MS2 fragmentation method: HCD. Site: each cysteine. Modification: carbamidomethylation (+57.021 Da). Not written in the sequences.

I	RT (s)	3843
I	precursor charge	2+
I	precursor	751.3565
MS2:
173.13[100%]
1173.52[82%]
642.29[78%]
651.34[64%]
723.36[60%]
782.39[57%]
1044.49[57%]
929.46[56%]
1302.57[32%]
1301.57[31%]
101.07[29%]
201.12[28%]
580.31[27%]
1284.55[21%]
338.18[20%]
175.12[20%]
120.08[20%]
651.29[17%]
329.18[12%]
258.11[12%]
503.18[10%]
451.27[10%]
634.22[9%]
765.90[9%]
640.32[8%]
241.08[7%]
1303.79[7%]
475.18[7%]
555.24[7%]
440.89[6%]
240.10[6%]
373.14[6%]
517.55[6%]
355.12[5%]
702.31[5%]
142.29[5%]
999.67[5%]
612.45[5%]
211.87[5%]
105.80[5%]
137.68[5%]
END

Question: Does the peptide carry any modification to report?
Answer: Modifications to report: none.

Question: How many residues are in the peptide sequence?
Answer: Its length is 12 residues.

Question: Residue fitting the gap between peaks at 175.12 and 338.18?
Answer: The gap comes to 163.06. The residue that fits is tyrosine (Y), residue mass 163.06.

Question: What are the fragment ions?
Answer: 175.12 -> y1, 338.18 -> y2, 451.27 -> y3, 580.31 -> y4, 651.34 -> y5, 782.39 -> y6, 929.46 -> y7, 1044.49 -> y8, 1173.52 -> y9, 1301.57 -> y10, 651.29 -> y10 2+, 201.12 -> b2, 329.18 -> b3, 1284.55 -> y10-NH3, 642.29 -> y10-H2O 2+, 555.24 -> b5-H2O, 702.31 -> b6-H2O, 173.13 -> a2, 240.10 -> int QE-H2O, 258.11 -> int QE, 355.12 -> int QED-H2O, 373.14 -> int QED, 101.07 -> immonium Q, 120.08 -> immonium F, 1302.57 -> y10 13C

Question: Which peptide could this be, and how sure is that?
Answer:
- SIQEDFMAELYR: 99%